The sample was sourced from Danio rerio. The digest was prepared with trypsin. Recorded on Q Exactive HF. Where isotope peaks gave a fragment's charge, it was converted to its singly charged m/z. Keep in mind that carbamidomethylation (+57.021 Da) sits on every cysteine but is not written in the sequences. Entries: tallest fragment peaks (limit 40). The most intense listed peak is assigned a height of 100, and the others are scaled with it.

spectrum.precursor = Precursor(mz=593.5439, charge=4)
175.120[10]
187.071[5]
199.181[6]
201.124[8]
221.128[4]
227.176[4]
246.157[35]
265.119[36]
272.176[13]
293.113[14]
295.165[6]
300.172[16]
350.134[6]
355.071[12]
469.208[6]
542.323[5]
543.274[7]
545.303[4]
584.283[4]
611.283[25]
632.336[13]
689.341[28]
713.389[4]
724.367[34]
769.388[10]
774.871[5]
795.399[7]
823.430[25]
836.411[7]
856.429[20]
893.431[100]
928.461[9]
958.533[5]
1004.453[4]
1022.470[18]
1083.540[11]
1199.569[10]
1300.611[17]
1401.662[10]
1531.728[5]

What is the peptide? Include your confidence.
SDASHLLVFTTDDISHSALDAR
Posterior probability: 0.99

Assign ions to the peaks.
y1	175.12
y2	246.16
y5	545.30
y6	632.34
y7	769.39
y8	856.43
y11	1199.57
y12	1300.61
y13	1401.66
y14^2	774.87
b6	611.28
b7	724.37
b8	823.43
y14-NH3	1531.73

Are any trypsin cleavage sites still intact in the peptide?
No, none.